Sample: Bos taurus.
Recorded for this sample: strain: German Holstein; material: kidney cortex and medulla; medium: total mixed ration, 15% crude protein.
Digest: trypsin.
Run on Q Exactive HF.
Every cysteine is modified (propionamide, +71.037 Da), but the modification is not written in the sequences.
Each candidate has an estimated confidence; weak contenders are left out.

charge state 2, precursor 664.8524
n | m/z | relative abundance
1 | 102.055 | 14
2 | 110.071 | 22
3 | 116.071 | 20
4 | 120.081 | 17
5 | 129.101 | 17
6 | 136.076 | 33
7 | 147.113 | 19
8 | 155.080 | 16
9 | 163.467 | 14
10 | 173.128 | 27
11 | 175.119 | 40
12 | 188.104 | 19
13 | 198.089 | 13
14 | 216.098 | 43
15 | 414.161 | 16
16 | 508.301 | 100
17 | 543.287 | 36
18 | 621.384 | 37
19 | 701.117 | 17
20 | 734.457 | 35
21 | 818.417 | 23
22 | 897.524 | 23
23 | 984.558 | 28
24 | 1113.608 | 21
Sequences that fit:
1. NTESYLIPHVR: very high, 99%
PTMs: none; Theoretical neutral mass: 1327.6884 Da; Precursor error: +1.4 ppm; Explained intensity: 63%; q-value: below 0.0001; Precursor neutral mass: 1327.690 Da; Stretches of unproven order: N1-T2, Y5-L6, P8-V10
What each peak is:
y1 175.119
y4 508.301
y5 621.384
y7 897.524
y8 984.558
y9 1113.608
b2 216.098
b2-H2O 198.089
b4-H2O 414.161
a2 188.104
immonium E 102.055
immonium H 110.071
immonium Y 136.076